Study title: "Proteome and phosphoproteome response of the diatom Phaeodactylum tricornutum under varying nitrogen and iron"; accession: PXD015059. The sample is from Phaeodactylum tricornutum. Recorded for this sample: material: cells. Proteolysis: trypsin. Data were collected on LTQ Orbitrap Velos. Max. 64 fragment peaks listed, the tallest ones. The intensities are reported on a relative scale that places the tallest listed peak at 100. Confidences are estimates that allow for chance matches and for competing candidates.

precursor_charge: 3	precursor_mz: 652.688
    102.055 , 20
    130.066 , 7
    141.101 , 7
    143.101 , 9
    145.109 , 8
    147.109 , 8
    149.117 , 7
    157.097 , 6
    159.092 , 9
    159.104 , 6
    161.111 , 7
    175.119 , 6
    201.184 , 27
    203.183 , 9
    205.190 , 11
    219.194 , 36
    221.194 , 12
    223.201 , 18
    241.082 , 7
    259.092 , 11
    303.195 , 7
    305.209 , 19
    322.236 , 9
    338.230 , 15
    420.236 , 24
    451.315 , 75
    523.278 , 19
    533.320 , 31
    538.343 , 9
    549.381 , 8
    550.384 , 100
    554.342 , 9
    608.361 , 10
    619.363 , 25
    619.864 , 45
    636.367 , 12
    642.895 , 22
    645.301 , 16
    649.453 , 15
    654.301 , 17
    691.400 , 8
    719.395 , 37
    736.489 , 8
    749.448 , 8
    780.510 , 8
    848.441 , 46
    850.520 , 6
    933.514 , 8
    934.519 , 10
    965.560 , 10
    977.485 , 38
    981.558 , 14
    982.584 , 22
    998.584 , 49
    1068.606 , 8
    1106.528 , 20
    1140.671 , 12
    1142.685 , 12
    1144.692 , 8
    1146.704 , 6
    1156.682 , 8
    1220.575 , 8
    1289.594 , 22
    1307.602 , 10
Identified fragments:
102.055: imm E
159.092: imm W
241.082: internal EE-H2O
259.092: internal EE
305.209: intact tag
420.236: b1
451.315: y1
533.320: b2
550.384: y2
649.453: y3
691.400: a3
719.395: b3
736.489: y4
848.441: b4
850.520: y5
977.485: b5
1106.528: b6
1220.575: b7
1289.594: b8-H2O
1307.602: b8
ID: [+304.2054]-DLWEEENSVVK[+304.2054]
Reliability: firm, 99%
Formula: C73[13C]14H138N20[15N]2O28
Calculated mass: 1955.0461 Da
Cleavages seen: 10 of 10
Organism: Phaeodactylum tricornutum
Stretches of unproven order: none